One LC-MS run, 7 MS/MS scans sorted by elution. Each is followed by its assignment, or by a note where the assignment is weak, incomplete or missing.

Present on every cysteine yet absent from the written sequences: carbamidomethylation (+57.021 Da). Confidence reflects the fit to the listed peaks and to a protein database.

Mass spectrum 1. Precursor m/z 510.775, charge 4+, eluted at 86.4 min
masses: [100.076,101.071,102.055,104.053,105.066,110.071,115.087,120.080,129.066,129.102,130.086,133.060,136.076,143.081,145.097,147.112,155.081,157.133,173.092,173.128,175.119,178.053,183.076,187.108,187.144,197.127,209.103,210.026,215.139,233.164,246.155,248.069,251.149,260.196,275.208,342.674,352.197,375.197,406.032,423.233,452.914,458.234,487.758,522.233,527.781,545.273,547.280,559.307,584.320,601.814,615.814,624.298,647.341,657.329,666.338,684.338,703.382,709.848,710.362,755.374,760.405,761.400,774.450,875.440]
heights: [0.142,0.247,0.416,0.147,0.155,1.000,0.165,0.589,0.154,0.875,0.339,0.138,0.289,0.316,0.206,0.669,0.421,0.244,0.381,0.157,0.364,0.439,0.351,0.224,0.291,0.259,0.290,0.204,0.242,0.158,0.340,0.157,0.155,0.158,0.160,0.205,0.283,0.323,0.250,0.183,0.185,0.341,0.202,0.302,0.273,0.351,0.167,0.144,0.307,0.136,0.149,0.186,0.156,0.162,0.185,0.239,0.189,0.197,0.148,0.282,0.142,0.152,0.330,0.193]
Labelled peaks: y1 at 175.119 | y2 at 246.155 | y3 at 375.197 | y4 at 522.233 | b2 at 215.139 | b3 at 352.197 | b4 at 423.233 | b14++ at 703.382 | y4-CH4SO at 458.234 | b2-H2O at 197.127 | a2 at 187.144 | immonium E at 102.055 | immonium M at 104.053 | immonium H at 110.071
ID: TLHATPGILHHGGILM[Oxidation]EAR (confidence 0.90)
Backbone bonds with an ion: 8 of 18 | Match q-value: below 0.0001 | Observed mass: 2039.071 Da

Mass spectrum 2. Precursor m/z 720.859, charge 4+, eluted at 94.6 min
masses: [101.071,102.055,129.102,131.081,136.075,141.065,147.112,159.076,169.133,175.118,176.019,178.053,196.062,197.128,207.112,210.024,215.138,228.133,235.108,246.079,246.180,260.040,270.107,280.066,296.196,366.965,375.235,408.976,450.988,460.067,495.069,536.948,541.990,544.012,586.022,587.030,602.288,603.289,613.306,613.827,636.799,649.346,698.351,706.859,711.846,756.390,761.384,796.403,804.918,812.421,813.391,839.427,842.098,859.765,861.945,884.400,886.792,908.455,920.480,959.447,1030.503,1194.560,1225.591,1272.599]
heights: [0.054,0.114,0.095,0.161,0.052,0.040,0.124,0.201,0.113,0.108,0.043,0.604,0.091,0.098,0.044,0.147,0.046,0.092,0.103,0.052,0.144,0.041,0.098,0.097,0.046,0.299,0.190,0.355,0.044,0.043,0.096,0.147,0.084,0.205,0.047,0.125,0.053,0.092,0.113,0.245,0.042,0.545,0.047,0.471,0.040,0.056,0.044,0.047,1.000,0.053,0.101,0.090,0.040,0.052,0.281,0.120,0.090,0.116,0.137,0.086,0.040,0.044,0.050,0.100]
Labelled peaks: y1 at 175.118 | y3 at 375.235 | y11++ at 613.827 | y12++ at 649.346 | y13++ at 706.859 | y14++ at 756.390 | y15++ at 804.918 | y15+++ at 536.948 | y16++ at 861.945 | b2 at 159.076 | b6 at 602.288 | b8 at 812.421 | b10 at 1030.503 | b12 at 1272.599 | b12++ at 636.799 | y13-NH3++ at 698.351 | y15-NH3++ at 796.403 | b2-H2O at 141.065 | b3-H2O at 270.107 | a2 at 131.081 | internal PV-CO at 169.133 | internal PV at 197.128 | immonium Q at 101.071 | immonium E at 102.055
ID: ASEASRPIM[Oxidation]AQNPVDAPGRPEVTDVTR (confidence 0.99)
Backbone bonds with an ion: 12 of 26 | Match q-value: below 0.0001 | From protein: Titin (TTN, Q8WZ42) | Protein positions: 29853-29879 | Protein's organism: Homo sapiens | Observed mass: 2879.407 Da

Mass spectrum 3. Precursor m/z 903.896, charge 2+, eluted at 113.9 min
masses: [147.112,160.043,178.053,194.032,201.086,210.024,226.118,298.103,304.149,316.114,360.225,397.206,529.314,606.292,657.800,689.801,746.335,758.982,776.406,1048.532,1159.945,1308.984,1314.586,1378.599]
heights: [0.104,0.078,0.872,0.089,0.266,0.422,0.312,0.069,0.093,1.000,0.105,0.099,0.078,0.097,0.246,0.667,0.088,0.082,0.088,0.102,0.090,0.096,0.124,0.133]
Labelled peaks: y1 at 147.112 | y3 at 360.225 | y5 at 606.292 | y7 at 776.406 | y12 at 1378.599 | y12++ at 689.801 | y13++ at 746.335 | b2 at 201.086 | b3 at 316.114 | y12-CH4SO++ at 657.800 | b3-H2O at 298.103 | internal PQ at 226.118
ID: AEDLPQM[Oxidation]DDAVMDNVK (confidence 0.90)
Backbone bonds with an ion: 7 of 15 | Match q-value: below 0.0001 | Observed mass: 1805.777 Da

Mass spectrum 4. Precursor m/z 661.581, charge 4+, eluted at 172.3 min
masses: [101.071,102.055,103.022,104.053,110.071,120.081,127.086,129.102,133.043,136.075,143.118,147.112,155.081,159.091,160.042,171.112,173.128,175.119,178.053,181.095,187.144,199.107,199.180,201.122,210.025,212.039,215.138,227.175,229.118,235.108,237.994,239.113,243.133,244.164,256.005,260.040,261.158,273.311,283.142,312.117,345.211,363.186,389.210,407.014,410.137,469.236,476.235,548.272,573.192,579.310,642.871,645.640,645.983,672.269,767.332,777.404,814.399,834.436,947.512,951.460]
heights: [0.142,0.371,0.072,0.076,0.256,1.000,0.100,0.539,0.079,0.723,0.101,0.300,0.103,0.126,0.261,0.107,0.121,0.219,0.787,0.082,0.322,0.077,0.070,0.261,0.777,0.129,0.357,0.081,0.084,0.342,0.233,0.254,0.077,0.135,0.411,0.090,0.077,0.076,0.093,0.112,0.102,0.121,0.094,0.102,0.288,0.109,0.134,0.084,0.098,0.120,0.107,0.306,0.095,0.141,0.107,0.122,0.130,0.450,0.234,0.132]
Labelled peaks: y1 at 147.112 | y2 at 244.164 | y3 at 345.211 | y5 at 579.310 | y7 at 777.404 | y7++ at 389.210 | y8 at 834.436 | y9 at 947.512 | b3 at 410.137 | b4 at 573.192 | b5 at 672.269 | y1-H2O at 129.102 | y12-NH3++ at 642.871 | a2 at 235.108 | internal QDPK at 469.236 | immonium Q at 101.071 | immonium M at 104.053 | immonium F at 120.081 | immonium Y at 136.075
ID: DFM[Oxidation]YVSQDPKDQLLLGPTYATPK (confidence 0.90)
Backbone bonds with an ion: 10 of 22 | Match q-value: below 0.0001 | From protein: Trifunctional enzyme subunit beta, mitochondrial (HADHB, P55084) | Protein positions: 339-361 | Protein's organism: Homo sapiens | Observed mass: 2642.295 Da

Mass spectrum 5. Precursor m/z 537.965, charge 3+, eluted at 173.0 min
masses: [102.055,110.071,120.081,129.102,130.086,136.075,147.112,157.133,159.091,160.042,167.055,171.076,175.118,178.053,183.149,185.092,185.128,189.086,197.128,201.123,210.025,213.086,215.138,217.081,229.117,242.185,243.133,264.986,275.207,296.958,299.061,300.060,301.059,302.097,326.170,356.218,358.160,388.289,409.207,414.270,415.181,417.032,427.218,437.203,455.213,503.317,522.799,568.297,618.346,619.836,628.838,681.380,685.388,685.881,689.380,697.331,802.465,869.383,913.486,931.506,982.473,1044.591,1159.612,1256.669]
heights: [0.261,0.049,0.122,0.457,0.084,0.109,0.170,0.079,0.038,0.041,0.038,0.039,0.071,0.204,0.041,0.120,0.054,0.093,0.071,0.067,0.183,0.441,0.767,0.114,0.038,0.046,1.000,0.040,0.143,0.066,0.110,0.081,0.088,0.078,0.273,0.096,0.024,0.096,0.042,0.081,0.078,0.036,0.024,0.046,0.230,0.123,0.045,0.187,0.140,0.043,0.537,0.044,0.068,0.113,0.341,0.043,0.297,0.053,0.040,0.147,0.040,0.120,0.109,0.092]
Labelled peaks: y1 at 147.112 | y2 at 275.207 | y3 at 388.289 | y4 at 503.317 | y5 at 618.346 | y6 at 689.380 | y7 at 802.465 | y8 at 931.506 | y9 at 1044.591 | y9++ at 522.799 | y10 at 1159.612 | y11 at 1256.669 | y11++ at 628.838 | b2 at 243.133 | b3 at 356.218 | b5 at 568.297 | b6 at 681.380 | y1-H2O at 129.102 | y1-NH3 at 130.086 | y11-H2O++ at 619.836 | a2 at 215.138 | internal LA-CO at 157.133 | internal PD-CO at 185.092 | internal LA at 185.128 | internal DL-CO at 201.123 | internal PD at 213.086 | internal DL at 229.117 | internal LK at 242.185 | internal ADD at 302.097 | internal IPD at 326.170 | internal DLE at 358.160 | internal LADD at 415.181 | internal EIPD at 455.213 | immonium E at 102.055
ID: IEIPDLELADDLKK (confidence 0.50); or LEIPDLELADDLKK (confidence 0.50)
These differ only by I and L, which have the same mass.
Observed mass: 1610.873 Da

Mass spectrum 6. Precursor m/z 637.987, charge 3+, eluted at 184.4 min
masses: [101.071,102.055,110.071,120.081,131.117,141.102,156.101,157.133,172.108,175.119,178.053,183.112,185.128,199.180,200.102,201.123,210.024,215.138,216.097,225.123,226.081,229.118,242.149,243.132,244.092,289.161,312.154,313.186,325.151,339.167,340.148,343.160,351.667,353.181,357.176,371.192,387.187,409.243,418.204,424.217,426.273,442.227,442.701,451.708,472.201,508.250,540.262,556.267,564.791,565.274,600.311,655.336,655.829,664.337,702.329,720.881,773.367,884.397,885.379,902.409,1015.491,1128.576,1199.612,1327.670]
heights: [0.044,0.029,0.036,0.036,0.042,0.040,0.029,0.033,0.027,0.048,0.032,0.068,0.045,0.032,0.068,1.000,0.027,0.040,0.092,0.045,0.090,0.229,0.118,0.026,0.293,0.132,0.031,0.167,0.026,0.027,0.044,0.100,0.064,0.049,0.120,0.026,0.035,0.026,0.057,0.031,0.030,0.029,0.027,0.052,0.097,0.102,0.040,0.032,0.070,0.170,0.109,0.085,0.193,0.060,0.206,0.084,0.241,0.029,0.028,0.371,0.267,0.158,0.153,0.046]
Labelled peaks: y1 at 175.119 | y2 at 289.161 | y3 at 418.204 | y4 at 565.274 | y5 at 702.329 | y5++ at 351.667 | y6 at 773.367 | y6++ at 387.187 | y7 at 902.409 | y7++ at 451.708 | y8 at 1015.491 | y8++ at 508.250 | y9 at 1128.576 | y9++ at 564.791 | y10 at 1199.612 | y10++ at 600.311 | y11 at 1327.670 | y11++ at 664.337 | y12++ at 720.881 | b2 at 229.118 | b3 at 343.160 | b4 at 472.201 | y7-H2O at 884.397 | y7-NH3 at 885.379 | y7-H2O++ at 442.701 | y11-H2O++ at 655.336 | y11-NH3++ at 655.829 | b3-H2O at 325.151 | a2 at 201.123 | internal AL-CO at 157.133 | internal QA-CO at 172.108 | internal AL at 185.128 | internal QA at 200.102 | internal EL-CO at 215.138 | internal NE-CO at 216.097 | internal EL-H2O at 225.123 | internal NE-H2O at 226.081 | internal LQ at 242.149 | internal EL at 243.132 | internal NE at 244.092 | internal LQA at 313.186 | internal LNE-H2O at 339.167 | internal ELQ-H2O at 353.181 | internal LNE at 357.176 | internal ELQ at 371.192 | internal LQAL at 426.273 | internal ELQA at 442.227 | immonium Q at 101.071 | immonium E at 102.055 | immonium H at 110.071 | immonium F at 120.081
ID: DLNELQALIEAHFENR (confidence 0.99)
Backbone bonds with an ion: 14 of 15 | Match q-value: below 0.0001 | From protein: Troponin T, cardiac muscle (TNNT2, P45379) | Protein positions: 108-123 | Protein's organism: Homo sapiens | Observed mass: 1910.939 Da

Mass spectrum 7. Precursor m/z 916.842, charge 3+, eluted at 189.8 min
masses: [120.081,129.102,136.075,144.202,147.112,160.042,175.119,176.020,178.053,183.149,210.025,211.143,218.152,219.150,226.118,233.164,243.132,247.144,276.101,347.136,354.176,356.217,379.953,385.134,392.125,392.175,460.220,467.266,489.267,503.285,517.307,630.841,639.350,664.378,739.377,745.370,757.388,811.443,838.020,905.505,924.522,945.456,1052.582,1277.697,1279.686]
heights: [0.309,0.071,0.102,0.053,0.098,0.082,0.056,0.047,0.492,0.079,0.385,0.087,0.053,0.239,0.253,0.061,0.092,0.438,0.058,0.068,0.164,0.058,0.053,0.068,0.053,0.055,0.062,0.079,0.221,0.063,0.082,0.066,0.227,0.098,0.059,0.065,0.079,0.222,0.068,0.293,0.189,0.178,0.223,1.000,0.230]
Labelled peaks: y1 at 175.119 | y5 at 517.307 | y6 at 664.378 | y7 at 811.443 | y8 at 924.522 | y9 at 1052.582 | y11 at 1277.697 | y11++ at 639.350 | b2 at 247.144 | b4 at 489.267 | y11-NH3++ at 630.841 | a2 at 219.150 | internal LP-CO at 183.149 | internal LP at 211.143 | internal PQ at 226.118 | internal IE at 243.132 | internal AGM[Oxidation] at 276.101 | internal AGM[Oxidation]A at 347.136 | internal PQQ at 354.176 | internal IEL at 356.217 | internal FIEL at 503.285 | immonium F at 120.081
ID: VFIELPLSIAGM[Oxidation]AIPQQLFFSGVVR (confidence 0.90)
Backbone bonds with an ion: 9 of 24 | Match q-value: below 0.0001 | From protein: Integrin alpha-7 (ITGA7, Q13683) | Protein positions: 845-869 | Protein's organism: Homo sapiens | Observed mass: 2747.504 Da

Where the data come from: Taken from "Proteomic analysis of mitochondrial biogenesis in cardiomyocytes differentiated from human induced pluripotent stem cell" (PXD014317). The study's record names Homo sapiens and Mus musculus. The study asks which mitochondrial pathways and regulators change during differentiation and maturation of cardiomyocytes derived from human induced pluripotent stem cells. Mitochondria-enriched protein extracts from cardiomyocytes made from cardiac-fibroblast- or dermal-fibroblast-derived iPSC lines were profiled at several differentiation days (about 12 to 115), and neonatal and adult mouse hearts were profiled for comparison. Isolated mitochondria lysed in 4% SDS Tris buffer; 15 µg protein run on SDS-PAGE, whole lane excised, in-gel trypsin digestion, C18 desalting; LC-MS/MS on Q Exactive. Recorded for this sample: material: iPSC-derived cardiomyocytes; time: day 105 of differentiation; extract: mitochondria-enriched protein extract. The enzyme used for digestion was trypsin. For these measurements the instrument was Q Exactive.